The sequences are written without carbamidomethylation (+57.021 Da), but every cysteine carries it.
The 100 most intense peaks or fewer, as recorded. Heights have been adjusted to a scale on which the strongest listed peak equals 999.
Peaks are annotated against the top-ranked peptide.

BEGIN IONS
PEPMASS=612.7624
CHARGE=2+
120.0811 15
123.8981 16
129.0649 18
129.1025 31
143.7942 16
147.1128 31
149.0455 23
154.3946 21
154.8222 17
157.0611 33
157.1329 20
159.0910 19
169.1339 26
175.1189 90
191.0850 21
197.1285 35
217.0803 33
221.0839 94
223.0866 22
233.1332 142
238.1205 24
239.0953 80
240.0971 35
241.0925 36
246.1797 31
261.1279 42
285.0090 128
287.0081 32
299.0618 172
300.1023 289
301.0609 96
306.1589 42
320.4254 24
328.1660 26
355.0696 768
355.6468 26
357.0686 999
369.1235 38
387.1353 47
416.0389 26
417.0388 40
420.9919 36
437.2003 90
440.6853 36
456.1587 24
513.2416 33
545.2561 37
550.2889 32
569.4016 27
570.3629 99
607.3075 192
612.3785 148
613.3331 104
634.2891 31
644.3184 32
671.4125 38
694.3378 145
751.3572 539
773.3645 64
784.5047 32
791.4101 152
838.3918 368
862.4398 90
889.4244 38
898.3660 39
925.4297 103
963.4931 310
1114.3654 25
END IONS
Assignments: y1 +R at 175.1189; y2 +M at 306.1589; y3 +M at 437.2003; y4 +L at 550.2889; y5 +G at 607.3075; y6 +S at 694.3378; y7 +G at 751.3572; y8 +S at 838.3918; y9 +S at 925.4297; b3 +[-17.0265]-QGM at 300.1023; b4 +S at 387.1353; b4-H2O at 369.1235; b5-H2O at 456.1587
Top candidate: [-17.0265]-QGMSSGSGLMMR (99%)
PTMs: cyclisation to pyroglutamate on the N-terminus; Elemental formula: C47H81N15O17S3; Monoisotopic mass: 1223.5097 Da; Error: +0.4 ppm; Backbone bonds with an ion: 9 of 11; Measured neutral mass: 1223.510 Da

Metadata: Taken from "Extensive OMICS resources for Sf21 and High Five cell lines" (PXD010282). The study covers Spodoptera frugiperda and Trichoplusia ni. Protease for the digest: trypsin. Note that fragments of known charge are reported as if singly charged.